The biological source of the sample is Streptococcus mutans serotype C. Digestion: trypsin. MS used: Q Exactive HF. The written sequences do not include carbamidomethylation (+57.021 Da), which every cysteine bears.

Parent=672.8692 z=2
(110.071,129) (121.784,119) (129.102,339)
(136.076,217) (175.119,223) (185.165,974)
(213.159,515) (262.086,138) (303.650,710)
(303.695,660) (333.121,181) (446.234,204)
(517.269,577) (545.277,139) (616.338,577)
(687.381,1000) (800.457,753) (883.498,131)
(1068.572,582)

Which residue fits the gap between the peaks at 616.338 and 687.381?
The two peaks differ by 71.043; this matches alanine (A), residue mass 71.037.

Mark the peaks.
175.12 is y1 | 446.23 is y4 | 517.27 is y5 | 616.34 is y6 | 687.38 is y7 | 800.46 is y8 | 213.16 is b2 | 545.28 is b5 | 883.50 is y9-CH4SO | 1068.57 is y11-CH4SO | 185.17 is a2 | 262.09 is int NM[+15.9949] | 333.12 is int ANM[+15.9949]

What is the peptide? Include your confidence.
LVANM[+15.9949]LAVAGVDR
How sure: 99%
Could also be: none

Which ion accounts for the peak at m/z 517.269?
At m/z 517.269: y5, corresponding to the last 5 residues (AGVDR), charge 1+.

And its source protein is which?
Ribose-phosphate pyrophosphokinase 1 (prs1, Q8DWM2), residues 113 to 125.